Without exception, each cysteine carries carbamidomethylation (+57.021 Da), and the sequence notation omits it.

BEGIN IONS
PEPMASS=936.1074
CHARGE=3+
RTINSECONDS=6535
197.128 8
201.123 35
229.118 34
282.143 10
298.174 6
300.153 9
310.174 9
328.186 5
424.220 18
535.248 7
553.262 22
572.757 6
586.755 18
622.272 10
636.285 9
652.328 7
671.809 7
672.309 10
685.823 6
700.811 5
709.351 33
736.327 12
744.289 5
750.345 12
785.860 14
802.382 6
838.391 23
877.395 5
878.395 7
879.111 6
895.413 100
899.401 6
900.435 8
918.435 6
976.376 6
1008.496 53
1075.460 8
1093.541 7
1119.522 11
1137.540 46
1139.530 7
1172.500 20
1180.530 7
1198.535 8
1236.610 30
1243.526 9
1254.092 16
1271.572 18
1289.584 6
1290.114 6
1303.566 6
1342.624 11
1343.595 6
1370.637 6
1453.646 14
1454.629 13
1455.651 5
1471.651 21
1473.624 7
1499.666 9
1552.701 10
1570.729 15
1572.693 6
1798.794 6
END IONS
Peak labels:
310.174: y2 +YK
424.220: y3 +N
553.262: y4 +E
652.328: y5 +V
709.351: y6 +G
838.391: y7 +E
895.413: y8 +G
1008.496: y9 +I
1137.540: y10 +E
1236.610: y11 +V
1254.092: y23^2
229.118: b2 +EV
300.153: b3 +A
1198.535: b11
1342.624: b13 +SG
671.809: b13^2
1471.651: b14 +E
736.327: b14^2
1570.729: b15 +V
785.860: b15^2
535.248: y4-H2O
877.395: y8-H2O
878.395: y8-NH3
1119.522: y10-H2O
282.143: b3-H2O
1180.530: b11-H2O
1453.646: b14-H2O
1552.701: b15-H2O
201.123: a2
197.128: internal PV
298.174: internal PVT
328.186: internal EVV
672.309: b13^2 M+1
Best hit: EVAPVTMGHEFSGEVVEIGEGVENYK (fairly confident, 90%)
Explained intensity: 71%; Cleavages seen: 15 of 25; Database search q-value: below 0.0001; From protein: Acetoin reductase/2,3-butanediol dehydrogenase (BATR1942_00630, A0ABM5LTJ7); Stretches of unproven order: E1-V2, P4-F11, S12-G13, Y25-K26

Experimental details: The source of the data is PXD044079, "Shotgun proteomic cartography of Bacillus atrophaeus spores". This sample is of Bacillus atrophaeus ATCC 9372 origin. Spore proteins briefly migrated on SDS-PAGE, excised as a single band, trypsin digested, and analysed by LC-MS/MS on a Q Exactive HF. Sample details: strain: ATCC 9372; material: spores; extract: SDS-PAGE single band, trypsin digest. Protease used: trypsin. Spectrometer: Q Exactive HF.